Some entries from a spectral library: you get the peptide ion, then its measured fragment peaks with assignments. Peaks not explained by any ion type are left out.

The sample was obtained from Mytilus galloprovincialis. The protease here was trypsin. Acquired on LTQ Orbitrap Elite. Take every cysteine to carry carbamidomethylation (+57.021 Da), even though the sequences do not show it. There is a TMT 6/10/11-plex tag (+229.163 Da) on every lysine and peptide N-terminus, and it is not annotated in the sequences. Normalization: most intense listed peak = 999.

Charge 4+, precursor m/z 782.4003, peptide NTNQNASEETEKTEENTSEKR
(1322.658 476) [y9]
(1318.592 200) [b10]
(1221.620 177) [y8]
(1128.068 141) [y15(2+)]
(1092.583 146) [y7]
(1088.506 152) [b8]
(959.471 226) [b7]
(872.442 346) [b6]
(849.497 224) [y5]
(801.406 469) [b5]
(687.361 602) [b4]
(659.365 399) [a4]
(559.305 812) [b3]
(541.295 119) [b3-H2O]
(532.377 147) [y2]
(344.212 270) [b1]
(316.219 125) [a1]
(230.170 999) [intact tag]
(175.119 304) [y1]
(102.054 135) [immonium E]
Chance of being right: 0.99

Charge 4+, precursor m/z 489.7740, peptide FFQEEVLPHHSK
(834.477 211) [y5]
(781.409 144) [b4]
(764.384 92) [b4-NH3]
(737.429 175) [y4]
(652.365 339) [b3]
(624.370 82) [a3]
(600.366 999) [y3]
(524.307 685) [b2]
(496.312 148) [a2]
(463.307 786) [y2]
(377.239 879) [b1]
(376.276 255) [y1]
(372.178 72) [int(PHH)]
(349.244 273) [a1]
(275.125 72) [int(HH)]
(259.092 94) [int(EE)]
(241.082 122) [int(EE-H2O)]
(235.119 400) [int(PH)]
(230.170 605) [intact tag]
(207.124 162) [int(PH-CO)]
(120.081 512) [immonium F]
(110.071 288) [immonium H]
(102.055 221) [immonium E]
(101.070 91) [immonium Q]
Chance of being right: 0.99

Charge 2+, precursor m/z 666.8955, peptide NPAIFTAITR
(1332.778 171) [parent]
(989.578 998) [y9]
(944.541 165) [b7]
(892.522 105) [y8]
(873.502 176) [b6]
(855.492 92) [b6-H2O]
(821.488 179) [y7]
(772.456 199) [b5]
(708.406 147) [y6]
(625.386 447) [b4]
(601.333 99) [int(PAIFTA)]
(597.393 69) [a4]
(561.334 68) [y5]
(512.305 305) [b3]
(344.213 451) [b1]
(316.218 296) [a1]
(282.181 147) [int(PAI)]
(259.140 120) [y2-NH3]
(230.170 999) [intact tag]
(175.119 370) [y1]
(120.081 191) [immonium F]
Chance of being right: 0.99